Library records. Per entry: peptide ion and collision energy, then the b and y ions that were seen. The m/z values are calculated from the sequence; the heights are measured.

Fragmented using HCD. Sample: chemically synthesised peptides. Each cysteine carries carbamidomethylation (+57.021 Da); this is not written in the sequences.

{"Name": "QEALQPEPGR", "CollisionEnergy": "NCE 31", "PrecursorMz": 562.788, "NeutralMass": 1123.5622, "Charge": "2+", "mass_to_charge": [175.119, 258.108, 329.146, 329.193, 555.289, 570.288, 667.341, 683.347, 796.431, 867.468, 996.511], "relInt": [159, 150, 143, 243, 999, 52, 55, 241, 103, 233, 56], "ion": ["y1", "b2", "b3", "y3", "y5", "b5", "b6", "y6", "y7", "y8", "y9"]}

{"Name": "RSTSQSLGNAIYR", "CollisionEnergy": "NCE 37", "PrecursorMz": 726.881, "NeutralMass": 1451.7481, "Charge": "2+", "mass_to_charge": [175.119, 244.140, 324.159, 338.182, 345.188, 380.701, 409.212, 432.220, 451.266, 466.233, 501.752, 522.303, 560.279, 636.346, 647.311, 693.368, 760.395, 806.452, 817.416, 893.484, 931.459, 1002.496, 1021.543, 1108.575, 1115.580, 1209.622, 1278.644, 1296.654], "relInt": [999, 52, 32, 181, 46, 20, 50, 57, 67, 103, 360, 90, 129, 46, 180, 229, 151, 164, 201, 265, 258, 481, 107, 170, 244, 228, 177, 374], "ion": ["y1", "b2", "b6^2+", "y2", "b3", "b7^2+", "b8^2+", "b4", "y3", "b9^2+", "b10^2+", "y4", "b5", "y5", "b6", "y6", "b7", "y7", "b8", "y8", "b9", "b10", "y9", "y10", "b11", "y11", "b12", "y12"]}

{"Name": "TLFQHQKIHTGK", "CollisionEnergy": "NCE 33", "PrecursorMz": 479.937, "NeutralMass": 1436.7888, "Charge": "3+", "mass_to_charge": [147.113, 204.134, 215.139, 278.166, 305.182, 442.241, 442.243, 474.772, 538.802, 555.325, 612.336, 668.878, 683.420, 811.478, 948.537], "relInt": [424, 272, 429, 69, 384, 474, 474, 581, 105, 188, 999, 222, 234, 223, 494], "ion": ["y1", "y2", "b2", "y5^2+", "y3", "y4", "b7^2+", "y8^2+", "y9^2+", "y5", "y10^2+", "y11^2+", "y6", "y7", "y8"]}

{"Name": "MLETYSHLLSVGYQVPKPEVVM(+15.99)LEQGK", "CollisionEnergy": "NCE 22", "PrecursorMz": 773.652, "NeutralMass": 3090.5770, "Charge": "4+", "mass_to_charge": [147.113, 204.134, 245.132, 287.663, 332.193, 361.181, 374.174, 410.715, 431.692, 460.250, 461.235, 475.222, 488.234, 490.606, 533.292, 544.776, 573.297, 574.320, 587.647, 588.292, 606.654, 637.345, 637.826, 639.677, 666.337, 668.687, 685.871, 706.382, 721.355, 735.405, 747.869, 789.763, 791.084, 799.435, 811.898, 818.774, 820.423, 840.096, 861.432, 873.128, 880.966, 906.811, 909.477, 949.825, 959.011, 975.460, 982.498, 987.519, 1002.527, 1059.069, 1087.054, 1088.544, 1115.611, 1136.588, 1145.587, 1175.577, 1259.640, 1274.645, 1331.666, 1370.735, 1494.730], "relInt": [20, 30, 625, 6, 32, 42, 153, 69, 36, 11, 46, 41, 120, 8, 39, 134, 43, 97, 74, 174, 49, 28, 69, 105, 189, 67, 685, 14, 128, 365, 63, 29, 14, 343, 116, 79, 35, 23, 114, 110, 238, 262, 639, 999, 102, 75, 17, 284, 260, 60, 14, 86, 22, 43, 43, 73, 15, 52, 58, 20, 11], "ion": ["y1", "y2", "b2", "y5^2+", "y3", "y6^2+", "b3", "y7^2+", "b7^2+", "y8^2+", "y4", "b4", "b8^2+", "y13^3+", "y14^3+", "b9^2+", "y10^2+", "y5", "y15^3+", "b10^2+", "y16^3+", "y11^2+", "b11^2+", "y17^3+", "b12^2+", "y18^3+", "y12^2+", "y19^3+", "y6", "y13^2+", "b13^2+", "y21^3+", "b21^3+", "y14^2+", "b14^2+", "y22^3+", "y7", "b22^3+", "b15^2+", "y23^3+", "y15^2+", "y24^3+", "y16^2+", "y25^3+", "y17^2+", "b8", "b26^3+", "y26^3+", "y18^2+", "y19^2+", "b19^2+", "b9", "y20^2+", "b20^2+", "y10", "b10", "b22^2+", "b11", "b12", "y12", "b13"]}

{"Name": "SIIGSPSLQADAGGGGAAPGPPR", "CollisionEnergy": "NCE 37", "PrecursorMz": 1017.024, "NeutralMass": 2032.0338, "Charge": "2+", "mass_to_charge": [201.123, 272.172, 314.207, 369.224, 371.229, 426.246, 458.261, 523.299, 555.314, 594.336, 665.373, 722.394, 779.416, 788.397, 836.437, 893.459, 964.496, 1079.523, 1150.560, 1278.619, 1391.703, 1478.735, 1575.787, 1662.819, 1719.841], "relInt": [391, 31, 74, 146, 47, 262, 39, 888, 21, 177, 66, 110, 144, 35, 243, 608, 999, 595, 755, 478, 152, 113, 485, 28, 115], "ion": ["b2", "y2", "b3", "y3", "b4", "y4", "b5", "y5", "b6", "y6", "y7", "y8", "y9", "y18^2+", "y10", "y11", "y12", "y13", "y14", "y15", "y16", "y17", "y18", "y19", "y20"]}

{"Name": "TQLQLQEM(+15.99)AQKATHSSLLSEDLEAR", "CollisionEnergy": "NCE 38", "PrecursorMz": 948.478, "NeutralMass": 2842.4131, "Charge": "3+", "mass_to_charge": [175.119, 230.114, 246.156, 343.198, 488.283, 732.352, 819.384, 932.468, 1045.552, 1132.584, 1219.616, 1356.675, 1457.723, 1528.760], "relInt": [257, 999, 306, 267, 351, 107, 214, 177, 96, 187, 252, 151, 145, 113], "ion": ["y1", "b2", "y2", "b3", "y4", "y6", "y7", "y8", "y9", "y10", "y11", "y12", "y13", "y14"]}

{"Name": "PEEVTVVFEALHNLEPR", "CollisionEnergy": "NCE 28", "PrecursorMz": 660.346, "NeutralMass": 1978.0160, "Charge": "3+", "mass_to_charge": [175.119, 227.103, 272.172, 356.145, 383.204, 401.214, 439.746, 455.214, 475.264, 514.298, 539.786, 556.261, 613.320, 628.341, 655.330, 662.854, 676.348, 712.388, 733.370, 754.398, 762.912, 765.400, 789.912, 812.446, 854.433, 876.968, 878.484, 941.489, 949.521, 1078.564, 1101.546, 1225.632, 1324.701], "relInt": [50, 625, 703, 460, 207, 45, 54, 333, 67, 66, 44, 78, 184, 255, 153, 380, 83, 227, 94, 135, 796, 302, 28, 364, 130, 999, 89, 496, 92, 73, 47, 89, 55], "ion": ["y1", "b2", "y2", "b3", "y6^2+", "y3", "y7^2+", "b4", "y8^2+", "y4", "y9^2+", "b5", "y10^2+", "y5", "b6", "y11^2+", "b12^2+", "y12^2+", "b13^2+", "b7", "y13^2+", "y6", "b14^2+", "y14^2+", "b15^2+", "y15^2+", "y7", "y16^2+", "y8", "y9", "b10", "y10", "y11"]}

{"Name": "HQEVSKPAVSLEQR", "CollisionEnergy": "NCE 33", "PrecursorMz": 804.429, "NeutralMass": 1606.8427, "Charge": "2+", "mass_to_charge": [175.119, 266.125, 303.178, 395.167, 432.220, 494.236, 514.298, 545.304, 581.268, 607.349, 632.336, 653.344, 671.870, 709.363, 731.405, 735.899, 802.442, 877.453, 899.495, 976.521, 1027.589, 1063.553, 1114.621, 1176.637, 1213.690, 1305.680, 1342.733, 1433.738, 1470.791], "relInt": [63, 571, 175, 257, 23, 266, 17, 22, 93, 16, 102, 5, 26, 196, 34, 202, 42, 9, 999, 30, 140, 8, 390, 6, 227, 41, 456, 13, 74], "ion": ["y1", "b2", "y2", "b3", "y3", "b4", "y9^2+", "y4", "b5", "y11^2+", "y5", "b12^2+", "y12^2+", "b6", "y6", "y13^2+", "y7", "b8", "y8", "b9", "y9", "b10", "y10", "b11", "y11", "b12", "y12", "b13", "y13"]}

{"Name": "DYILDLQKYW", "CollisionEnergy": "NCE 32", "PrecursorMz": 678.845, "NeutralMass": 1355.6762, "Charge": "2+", "mass_to_charge": [205.097, 279.098, 368.160, 392.182, 496.255, 505.266, 620.293, 624.314, 733.377, 737.398, 852.425, 861.435, 965.509, 989.530, 1078.593, 1152.594], "relInt": [205, 999, 146, 391, 273, 51, 104, 89, 71, 95, 190, 22, 213, 6, 42, 105], "ion": ["y1", "b2", "y2", "b3", "y3", "b4", "b5", "y4", "b6", "y5", "y6", "b7", "y7", "b8", "y8", "b9"]}

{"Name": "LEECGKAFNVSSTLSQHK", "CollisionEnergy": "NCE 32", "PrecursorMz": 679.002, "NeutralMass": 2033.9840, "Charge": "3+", "mass_to_charge": [147.113, 243.134, 284.172, 372.177, 400.717, 412.230, 444.233, 499.262, 525.240, 612.346, 618.290, 713.394, 717.324, 752.399, 800.426, 832.415, 887.458, 896.936, 935.429, 961.457, 986.527, 1049.472, 1100.569, 1148.541, 1247.638, 1318.675, 1446.770], "relInt": [528, 873, 365, 170, 97, 45, 118, 416, 127, 273, 48, 283, 77, 167, 578, 184, 999, 242, 109, 138, 183, 222, 108, 66, 102, 149, 51], "ion": ["y1", "b2", "y2", "b3", "y7^2+", "y3", "y8^2+", "y4", "b9^2+", "y5", "b11^2+", "y6", "b6", "y14^2+", "y7", "y15^2+", "y8", "y16^2+", "b8", "y17^2+", "y9", "b9", "y10", "b10", "y11", "y12", "y13"]}

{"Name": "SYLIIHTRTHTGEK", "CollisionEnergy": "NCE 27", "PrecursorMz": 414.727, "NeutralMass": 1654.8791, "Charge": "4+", "mass_to_charge": [147.113, 217.616, 251.103, 276.155, 333.177, 356.184, 364.187, 393.879, 408.228, 414.720, 431.574, 434.225, 465.244, 469.269, 523.623, 533.773, 571.283, 590.315, 646.857, 672.331, 703.399, 828.432, 929.480, 1066.539], "relInt": [63, 6, 146, 12, 27, 90, 22, 167, 6, 58, 192, 54, 153, 477, 39, 444, 20, 999, 425, 16, 49, 7, 28, 8], "ion": ["y1", "y4^2+", "b2", "y2", "y3", "y9^3+", "b3", "y10^3+", "b10^3+", "y7^2+", "y11^3+", "y4", "y8^2+", "y12^3+", "y13^3+", "y9^2+", "y5", "y10^2+", "y11^2+", "y6", "y12^2+", "y7", "y8", "y9"]}

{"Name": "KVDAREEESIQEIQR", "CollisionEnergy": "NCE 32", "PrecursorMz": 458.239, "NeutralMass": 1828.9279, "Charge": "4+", "mass_to_charge": [175.119, 208.634, 228.171, 303.178, 337.185, 343.198, 350.193, 414.714, 416.262, 479.235, 522.751, 545.304, 579.293, 643.323, 673.363, 707.844, 708.857, 828.415, 828.421, 957.464, 1002.521, 1044.496, 1157.580], "relInt": [305, 41, 23, 479, 14, 45, 11, 105, 573, 270, 999, 984, 283, 105, 442, 37, 6, 20, 20, 52, 6, 126, 30], "ion": ["y1", "y3^2+", "b2", "y2", "y5^2+", "b3", "b6^2+", "b7^2+", "y3", "b8^2+", "b9^2+", "y4", "b10^2+", "b11^2+", "y5", "b12^2+", "y11^2+", "b14^2+", "b7", "b8", "y8", "b9", "b10"]}